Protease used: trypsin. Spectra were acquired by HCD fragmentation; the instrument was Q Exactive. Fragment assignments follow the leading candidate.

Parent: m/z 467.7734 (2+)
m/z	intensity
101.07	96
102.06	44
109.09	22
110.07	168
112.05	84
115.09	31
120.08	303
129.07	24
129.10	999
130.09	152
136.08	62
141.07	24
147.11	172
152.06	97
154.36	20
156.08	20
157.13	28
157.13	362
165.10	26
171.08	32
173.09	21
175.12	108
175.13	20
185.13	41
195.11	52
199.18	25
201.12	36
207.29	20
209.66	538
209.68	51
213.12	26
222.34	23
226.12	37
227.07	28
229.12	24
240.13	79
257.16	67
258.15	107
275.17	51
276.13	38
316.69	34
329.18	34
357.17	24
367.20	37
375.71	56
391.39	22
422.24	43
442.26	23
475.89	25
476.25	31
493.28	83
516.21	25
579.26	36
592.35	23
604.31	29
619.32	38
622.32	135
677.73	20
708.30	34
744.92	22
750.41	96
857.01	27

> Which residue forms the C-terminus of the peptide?
The residue is lysine (K).

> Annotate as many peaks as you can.
y(1)-H2O at 129.10 | a(2) at 157.13 | imm. F at 120.08 | y(1) at 147.11 | y(1)-NH3 at 130.09 | y(5) at 622.32 | y(2)-NH3 at 258.15 | imm. Q at 101.07 | y(6) at 750.41 | y(4) at 493.28 | y(2)-H2O at 257.16 | y(6)++ at 375.71 | y(2) at 275.17 | imm. E at 102.06 | y(3) at 422.24 | b(2) at 185.13 | y(6)-NH3++ at 367.20 | internal-KEA at 329.18 | y(4)-NH3 at 476.25 | y(5)-H2O at 604.31 | b(4)-NH3++ at 213.12 | b(4) at 442.26

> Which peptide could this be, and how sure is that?
ALKEAFQK, probability 99%

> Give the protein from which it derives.
Calpain-3 (BOX15_Mlig019924g1, A0A267EIH1), residues 546 to 553; the same sequence is also encoded elsewhere (other genes: 3).

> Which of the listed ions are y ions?
y1, y2, y3, y4, y5 and y6.

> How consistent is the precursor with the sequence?
The m/z calculates to 467.7715, so the error is +4.1 ppm.